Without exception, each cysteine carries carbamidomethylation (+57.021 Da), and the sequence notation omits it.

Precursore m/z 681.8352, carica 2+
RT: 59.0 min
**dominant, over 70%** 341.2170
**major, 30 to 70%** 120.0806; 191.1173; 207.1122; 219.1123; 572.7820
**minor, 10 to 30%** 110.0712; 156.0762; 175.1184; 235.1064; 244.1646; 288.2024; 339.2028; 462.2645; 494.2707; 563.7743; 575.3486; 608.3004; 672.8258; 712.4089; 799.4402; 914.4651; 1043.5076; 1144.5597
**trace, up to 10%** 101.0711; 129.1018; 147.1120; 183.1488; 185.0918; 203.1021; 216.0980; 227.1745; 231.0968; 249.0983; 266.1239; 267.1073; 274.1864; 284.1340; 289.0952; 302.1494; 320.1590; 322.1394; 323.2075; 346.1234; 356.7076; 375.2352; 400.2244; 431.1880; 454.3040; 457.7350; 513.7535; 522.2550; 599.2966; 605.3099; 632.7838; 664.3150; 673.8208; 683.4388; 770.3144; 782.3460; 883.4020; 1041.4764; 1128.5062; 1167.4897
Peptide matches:
1) FATEDSHLSTVR, probability 0.99
Modified residues: none
Calculated monoisotopic mass: 1361.6575 Da
Precursor mass error: -1.2 ppm
Explained intensity: 55%
Source protein: Midasin (MDN1, Q9NU22)
Position in protein: 2444-2455
Species: Homo sapiens
Neutral mass: 1361.656 Da
Order taken from the database: none
Fragment annotation: y1 175.1184; y2 274.1864; y3 375.2352; y4 462.2645; y5 575.3486; y6 712.4089; y6^2+ 356.7076; y7 799.4402; y7^2+ 400.2244; y8 914.4651; y8^2+ 457.7350; y9 1043.5076; y9^2+ 522.2550; y10 1144.5597; y10^2+ 572.7820; y11^2+ 608.3004; b2 219.1123; b3 320.1590; y10-H2O^2+ 563.7743; y11-H2O^2+ 599.2966; b3-H2O 302.1494; b4-H2O 431.1880; b7-H2O 770.3144; a2 191.1173; p-H2O^2+ 672.8258; TE-CO internal 203.1021; TE internal 231.0968; TED internal 346.1234; imm(H) 110.0712; imm(F) 120.0806

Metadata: Organism of origin: Homo sapiens. Conditions of this sample: strain: K562; treatment: none (nuclear proteome); extract: nuclear extract, FASP digest; method: label-free, SAX fractionation; fraction: SAX pH 11. Precursors were fragmented using HCD.